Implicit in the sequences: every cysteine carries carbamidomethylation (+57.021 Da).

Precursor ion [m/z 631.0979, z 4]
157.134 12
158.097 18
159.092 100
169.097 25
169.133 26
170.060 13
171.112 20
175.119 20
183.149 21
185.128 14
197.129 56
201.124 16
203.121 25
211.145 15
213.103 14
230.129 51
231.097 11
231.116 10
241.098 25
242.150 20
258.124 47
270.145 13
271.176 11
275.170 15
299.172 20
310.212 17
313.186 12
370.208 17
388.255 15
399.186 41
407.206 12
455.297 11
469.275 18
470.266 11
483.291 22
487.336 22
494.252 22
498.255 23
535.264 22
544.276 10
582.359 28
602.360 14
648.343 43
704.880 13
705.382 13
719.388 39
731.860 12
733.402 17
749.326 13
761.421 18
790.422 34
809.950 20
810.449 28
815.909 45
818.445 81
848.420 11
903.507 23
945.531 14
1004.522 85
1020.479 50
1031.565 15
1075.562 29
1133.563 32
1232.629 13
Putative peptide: VAIAAGVPVIPATEVLGDDMDAIRK
Posterior probability: 0.99
Theoretical neutral mass: 2520.3622 Da
Share of listed intensity explained: 29%
Cleavages seen: 12 of 24
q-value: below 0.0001
Order not fixed by the main ion series: V1-A2, I3-G6, P8-I10, P11-A12, T13-E14, G17-D18, A22-K25
Peak annotations:
171.11  b2
270.15  PAT internal
299.17  AAGV internal
310.21  PVI internal
313.19  IAAG internal
399.19  PATE internal
455.30  a6
483.29  b6
487.34  y4
498.26  PATEV internal
544.28  y15^3+
582.36  b7
602.36  y5
731.86  y13^2+
733.40  y6
815.91  y15^2+
848.42  y7
1020.48  y9
1075.56  y21-NH3^2+
1133.56  y10
1232.63  y11
Further peaks fit a co-eluting peptide: MVFDQQLQLAALQMTR (3+, m/z 631.66): y1 175.12, b2 231.12, y3 407.21, y4 535.26, y6 719.39, b6 749.33, y7 790.42, y8 903.51, y9 1031.57

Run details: Species listed for the study: Alteromonas macleodii and Ruegeria pomeroyi DSS-3. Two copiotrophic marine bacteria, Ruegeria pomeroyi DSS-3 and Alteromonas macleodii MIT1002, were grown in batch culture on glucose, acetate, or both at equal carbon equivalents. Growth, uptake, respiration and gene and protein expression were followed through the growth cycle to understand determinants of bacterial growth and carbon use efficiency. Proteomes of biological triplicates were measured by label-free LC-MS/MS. Conditions of this sample: strain: DSS-3; material: cells; medium: acetate. Enzymatic digestion was performed using trypsin. Analysis was carried out on Orbitrap Fusion.